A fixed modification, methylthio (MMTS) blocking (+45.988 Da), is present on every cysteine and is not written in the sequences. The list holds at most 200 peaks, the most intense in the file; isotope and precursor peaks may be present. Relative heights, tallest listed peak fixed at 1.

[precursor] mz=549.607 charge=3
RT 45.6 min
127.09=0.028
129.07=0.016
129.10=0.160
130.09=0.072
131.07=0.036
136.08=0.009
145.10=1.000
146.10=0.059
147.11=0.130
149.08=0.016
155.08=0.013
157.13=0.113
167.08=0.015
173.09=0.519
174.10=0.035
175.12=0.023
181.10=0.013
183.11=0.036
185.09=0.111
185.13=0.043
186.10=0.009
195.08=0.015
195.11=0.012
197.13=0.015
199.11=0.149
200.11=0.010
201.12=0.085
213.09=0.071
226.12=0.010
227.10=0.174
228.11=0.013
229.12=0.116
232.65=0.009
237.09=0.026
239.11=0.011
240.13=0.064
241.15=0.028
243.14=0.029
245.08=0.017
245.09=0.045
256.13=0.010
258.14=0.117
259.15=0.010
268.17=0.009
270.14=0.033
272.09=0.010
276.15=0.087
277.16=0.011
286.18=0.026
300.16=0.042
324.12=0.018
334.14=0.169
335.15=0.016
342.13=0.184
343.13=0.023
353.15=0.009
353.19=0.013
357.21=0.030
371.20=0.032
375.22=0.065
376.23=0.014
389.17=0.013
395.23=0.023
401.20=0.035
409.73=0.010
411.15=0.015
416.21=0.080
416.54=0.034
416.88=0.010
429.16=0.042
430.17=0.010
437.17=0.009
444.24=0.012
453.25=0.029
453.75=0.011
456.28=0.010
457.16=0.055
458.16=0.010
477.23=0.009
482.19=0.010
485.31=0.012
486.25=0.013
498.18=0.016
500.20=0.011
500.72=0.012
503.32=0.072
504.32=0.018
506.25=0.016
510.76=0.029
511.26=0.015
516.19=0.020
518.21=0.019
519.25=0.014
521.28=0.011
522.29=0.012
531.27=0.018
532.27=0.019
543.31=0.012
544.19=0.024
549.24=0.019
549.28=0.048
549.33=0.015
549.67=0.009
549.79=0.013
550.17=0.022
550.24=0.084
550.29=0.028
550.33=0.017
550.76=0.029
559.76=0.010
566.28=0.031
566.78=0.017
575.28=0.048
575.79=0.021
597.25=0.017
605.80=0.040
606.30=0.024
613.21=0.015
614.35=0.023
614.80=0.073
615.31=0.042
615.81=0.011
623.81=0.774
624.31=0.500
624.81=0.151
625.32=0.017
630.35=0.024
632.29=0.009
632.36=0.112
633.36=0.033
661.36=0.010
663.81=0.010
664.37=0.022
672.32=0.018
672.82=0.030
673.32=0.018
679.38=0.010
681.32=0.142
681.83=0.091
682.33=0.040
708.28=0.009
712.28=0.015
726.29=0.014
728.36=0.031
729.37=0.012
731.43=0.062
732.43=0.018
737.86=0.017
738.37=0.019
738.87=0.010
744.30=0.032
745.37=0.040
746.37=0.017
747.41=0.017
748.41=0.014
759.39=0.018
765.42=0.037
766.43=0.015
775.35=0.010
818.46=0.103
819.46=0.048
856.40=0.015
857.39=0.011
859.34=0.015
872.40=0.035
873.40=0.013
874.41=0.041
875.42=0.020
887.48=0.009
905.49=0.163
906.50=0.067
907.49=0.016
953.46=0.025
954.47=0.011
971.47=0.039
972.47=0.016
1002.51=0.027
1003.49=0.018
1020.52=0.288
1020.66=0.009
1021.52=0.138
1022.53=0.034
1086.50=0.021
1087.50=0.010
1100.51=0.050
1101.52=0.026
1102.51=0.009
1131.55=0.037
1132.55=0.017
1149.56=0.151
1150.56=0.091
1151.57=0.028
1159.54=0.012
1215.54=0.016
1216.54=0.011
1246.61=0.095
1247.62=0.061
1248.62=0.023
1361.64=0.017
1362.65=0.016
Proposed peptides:
1. TAIDPEDSSVEKVEK: 0.99
Modified residues: none | Formula: C69H115N17O29 | Theoretical neutral mass: 1645.8047 Da | Matched intensity: 77% | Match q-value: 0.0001 | Observed mass: 1645.799 Da
Peak identities: 129.10: y1-18, 130.09: y1-17, 145.10: a2, 146.10: a2 iso1, 147.11: y1, 155.08: b2-18, 157.13: AI-28 internal, 173.09: b2, 174.10: b2 iso1, 185.09: DP-28 internal, 185.13: AI internal, 186.10: DP-28 internal iso1, 199.11: PE-28 internal, 200.11: PE-28 internal iso1, 201.12: ID-28 internal, 213.09: DP internal, 227.10: PE internal, 228.11: PE internal iso1, 229.12: ID internal, 245.08: ED internal, 258.14: y2-18, 259.15: y2-18 iso1, 268.17: b3-18, 276.15: y2, 277.16: y2 iso1, 286.18: b3, 300.16: AID internal, 324.12: DPE-18 internal, 342.13: DPE internal, 343.13: DPE internal iso1, 357.21: y3-18, 375.22: y3, 376.23: y3 iso1, 389.17: DSSV internal, 401.20: b4, 409.73: y7^2+, 429.16: PEDS internal, 430.17: PEDS internal iso1, 444.24: y8-18^2+, 453.25: y8^2+, 453.75: y8^2+ iso1, 456.28: VEKV internal, 457.16: DPED internal, 458.16: DPED internal iso1, 485.31: y4-18, 486.25: EKVE internal, 503.32: y4, 504.32: y4 iso1, 510.76: y9^2+, 511.26: y9^2+ iso1, 516.19: PEDSS internal, 566.28: y10-18^2+, 566.78: y10-18^2+ iso1, 575.28: y10^2+, 575.79: y10^2+ iso1, 614.35: y5-18, 614.80: y11-18^2+, 615.31: y11-18^2+ iso1, 615.81: y11-18^2+ iso2, 623.81: y11^2+, 624.31: y11^2+ iso1, 624.81: y11^2+ iso2, 625.32: y11^2+ iso3, 632.36: y5, 633.36: y5 iso1, 672.32: y12-18^2+, 672.82: y12-17^2+, 673.32: y12-17^2+ iso1, 681.32: y12^2+, 681.83: y12^2+ iso1, 682.33: y12^2+ iso2, 731.43: y6, 732.43: y6 iso1, 737.86: y13^2+, 738.37: y13^2+ iso1, 738.87: y13^2+ iso2, 818.46: y7, 819.46: y7 iso1, 887.48: y8-18, 905.49: y8, 906.50: y8 iso1, 907.49: y8 iso2, 1002.51: y9-18, 1003.49: y9-17, 1020.52: y9, 1021.52: y9 iso1, 1022.53: y9 iso2, 1131.55: y10-18, 1132.55: y10-18 iso1, 1149.56: y10, 1150.56: y10 iso1, 1151.57: y10 iso2, 1246.61: y11, 1247.62: y11 iso1, 1248.62: y11 iso2, 1361.64: y12, 1362.65: y12 iso1

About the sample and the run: Sample organism: Marchantia polymorpha. The enzyme used for digestion was trypsin. Instrument = Orbitrap Exploris 480; fragmentation = HCD.